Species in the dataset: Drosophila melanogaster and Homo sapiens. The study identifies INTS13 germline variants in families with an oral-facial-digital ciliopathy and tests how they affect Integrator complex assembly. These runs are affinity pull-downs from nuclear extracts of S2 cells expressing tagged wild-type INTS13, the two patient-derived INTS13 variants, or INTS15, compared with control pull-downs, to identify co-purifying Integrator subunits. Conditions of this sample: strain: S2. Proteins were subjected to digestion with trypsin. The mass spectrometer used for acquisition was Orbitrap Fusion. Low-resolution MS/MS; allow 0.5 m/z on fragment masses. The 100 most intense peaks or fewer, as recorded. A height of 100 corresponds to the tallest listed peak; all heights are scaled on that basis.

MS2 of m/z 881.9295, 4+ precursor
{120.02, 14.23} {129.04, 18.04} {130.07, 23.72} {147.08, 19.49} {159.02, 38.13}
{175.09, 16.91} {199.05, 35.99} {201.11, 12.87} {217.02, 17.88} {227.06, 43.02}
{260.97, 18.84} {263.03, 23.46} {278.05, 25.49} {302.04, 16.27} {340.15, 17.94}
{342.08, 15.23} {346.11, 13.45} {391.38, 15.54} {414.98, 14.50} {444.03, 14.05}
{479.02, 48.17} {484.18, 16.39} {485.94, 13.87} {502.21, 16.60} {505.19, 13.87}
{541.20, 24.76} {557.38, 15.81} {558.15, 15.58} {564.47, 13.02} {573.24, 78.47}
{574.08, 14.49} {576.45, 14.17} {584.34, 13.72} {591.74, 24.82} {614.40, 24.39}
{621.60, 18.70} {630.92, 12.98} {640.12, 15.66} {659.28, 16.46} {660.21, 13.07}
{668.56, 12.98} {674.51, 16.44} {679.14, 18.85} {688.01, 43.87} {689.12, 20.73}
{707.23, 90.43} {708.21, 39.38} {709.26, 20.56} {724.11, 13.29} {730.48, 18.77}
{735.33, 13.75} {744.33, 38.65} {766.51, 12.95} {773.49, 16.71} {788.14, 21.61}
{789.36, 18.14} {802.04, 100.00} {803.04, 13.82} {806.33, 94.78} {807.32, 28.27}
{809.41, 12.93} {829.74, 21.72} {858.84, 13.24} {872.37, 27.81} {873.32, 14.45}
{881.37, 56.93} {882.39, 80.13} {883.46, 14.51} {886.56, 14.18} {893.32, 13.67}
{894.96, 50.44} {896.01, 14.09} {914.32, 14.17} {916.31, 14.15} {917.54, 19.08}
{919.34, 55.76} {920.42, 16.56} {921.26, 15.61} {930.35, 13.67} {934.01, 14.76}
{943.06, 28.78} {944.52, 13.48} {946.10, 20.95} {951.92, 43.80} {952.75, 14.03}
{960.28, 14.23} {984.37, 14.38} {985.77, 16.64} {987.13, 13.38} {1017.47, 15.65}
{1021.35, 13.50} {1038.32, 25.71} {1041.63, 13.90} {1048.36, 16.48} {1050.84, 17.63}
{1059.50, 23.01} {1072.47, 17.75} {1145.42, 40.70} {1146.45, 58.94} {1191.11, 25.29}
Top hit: SKSDQLFHNGLFIDWLSEM[Oxidation]DPEIVSTQLMK (99%)
Modified residues: oxidation on M19
Calculated mass: 3523.7003 Da
Precursor error: -3.2 ppm
Matched intensity: 39%
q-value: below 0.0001
Protein match: Integrator complex subunit 1 (IntS1, Q9W1C5)
Taxon: Drosophila melanogaster
Precursor neutral mass: 3523.689 Da
Assignments:
147.08  y1 +K
278.05  y2 +M
707.23  y6
806.33  y7 +V
919.34  y8 +I
1048.36  y9 +E
1145.42  y10 +P
573.24  y10²⁺
1146.45  y29³⁺
659.28  b6
614.40  b11²⁺
688.01  b12²⁺ +F
744.33  b13²⁺ +I
802.04  b14²⁺ +D
894.96  b15²⁺ +W
951.92  b16²⁺ +L
1059.50  b18²⁺ +SE
120.02  Imm-F
159.02  Imm-W
708.21  y6 isotope
807.32  y7 isotope
920.42  y8 isotope